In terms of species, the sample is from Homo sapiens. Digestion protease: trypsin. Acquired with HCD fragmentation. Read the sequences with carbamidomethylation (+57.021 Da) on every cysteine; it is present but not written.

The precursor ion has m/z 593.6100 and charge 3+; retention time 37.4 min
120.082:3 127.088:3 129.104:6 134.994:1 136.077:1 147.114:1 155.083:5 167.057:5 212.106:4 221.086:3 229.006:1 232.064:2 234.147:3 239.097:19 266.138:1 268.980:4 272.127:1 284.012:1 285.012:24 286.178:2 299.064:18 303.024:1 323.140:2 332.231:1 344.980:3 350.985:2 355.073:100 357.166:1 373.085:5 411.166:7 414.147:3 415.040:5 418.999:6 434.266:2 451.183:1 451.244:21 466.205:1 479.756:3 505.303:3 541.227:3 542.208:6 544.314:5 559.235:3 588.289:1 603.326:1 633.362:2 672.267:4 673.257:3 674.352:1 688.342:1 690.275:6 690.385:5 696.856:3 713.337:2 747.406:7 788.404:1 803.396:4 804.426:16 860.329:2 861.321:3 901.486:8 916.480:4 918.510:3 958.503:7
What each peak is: y1 = 147.114 | y2 = 234.147 | y4 = 434.266 | y5 = 505.303 | y7 = 633.362 | y8 = 690.385 | y9 = 747.406 | y10 = 804.426 | y11 = 901.486 | y11++ = 451.244 | y12 = 958.503 | y12++ = 479.756 | b6 = 559.235 | b7 = 690.275 | y1-H2O = 129.104 | b5-NH3 = 411.166 | b6-H2O = 541.227 | b6-NH3 = 542.208 | b7-H2O = 672.267 | b9-H2O = 860.329 | internal-GPG = 212.106
Shortlist: {"QQGGGMMMGPGGGGAASLSK": "99%"}
Modified residues: none
Formula: C70H119N23O25S3
Mass error: +9.7 ppm
Protein's organism: Homo sapiens
Residues the ladder does not order: Q1-M6, G14-A15, S17-L18